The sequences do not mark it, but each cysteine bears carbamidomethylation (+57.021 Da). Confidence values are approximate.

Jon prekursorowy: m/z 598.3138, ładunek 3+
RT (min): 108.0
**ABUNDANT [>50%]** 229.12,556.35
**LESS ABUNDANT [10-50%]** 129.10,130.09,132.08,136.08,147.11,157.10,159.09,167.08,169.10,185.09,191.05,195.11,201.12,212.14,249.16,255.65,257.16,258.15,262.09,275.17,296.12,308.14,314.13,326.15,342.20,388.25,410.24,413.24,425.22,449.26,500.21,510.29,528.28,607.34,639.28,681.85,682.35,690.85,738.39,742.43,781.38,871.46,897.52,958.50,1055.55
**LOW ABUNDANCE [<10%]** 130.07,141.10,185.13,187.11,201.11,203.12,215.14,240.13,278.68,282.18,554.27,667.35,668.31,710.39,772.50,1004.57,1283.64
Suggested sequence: VELAPPMPSEWPAIQK (99%)
Molecular formula: C83H129N19O23S
Monoisotopic mass: 1791.9229 Da
Precursor error: -1.9 ppm
Neutral mass: 1791.920 Da
Residues the ladder does not order: V1-E2, P12-A13
Fragment annotation: 129.10 y1-H2O+ | 130.09 y1-NH3+ | 141.10 AP-CO internal | 147.11 y1+ | 157.10 PS-CO internal | 159.09 W immonium | 167.08 PS-H2O internal | 169.10 AP internal | 185.09 PS internal | 185.13 LA internal | 195.11 PP internal | 201.12 a2+ | 229.12 b2+ | 257.16 y2-H2O+ | 258.15 y2-NH3+ | 275.17 y2+ | 278.68 y5++ | 282.18 LAP internal | 296.12 PSE-H2O internal | 314.13 PSE internal | 326.15 PPM internal | 342.20 b3+ | 388.25 y3+ | 410.24 PAIQ internal | 413.24 b4+ | 500.21 PSEW internal | 510.29 b5+ | 528.28 y9++ | 556.35 y5+ | 607.34 b6+ | 668.31 PSEWPA internal | 681.85 y12-H2O++ | 682.35 y12-H2O++ 13C | 690.85 y12++ | 710.39 a7+ | 738.39 b7+ | 742.43 y6+ | 871.46 y7+ | 958.50 y8+ | 1055.55 y9+ | 1283.64 y11+

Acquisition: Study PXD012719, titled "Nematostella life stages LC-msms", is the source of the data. Sample source (organism): Nematostella vectensis. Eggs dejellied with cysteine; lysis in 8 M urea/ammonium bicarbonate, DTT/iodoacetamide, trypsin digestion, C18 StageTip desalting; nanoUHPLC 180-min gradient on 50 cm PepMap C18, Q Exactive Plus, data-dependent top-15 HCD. Proteins were subjected to digestion with trypsin. MS2 fragmentation method: HCD.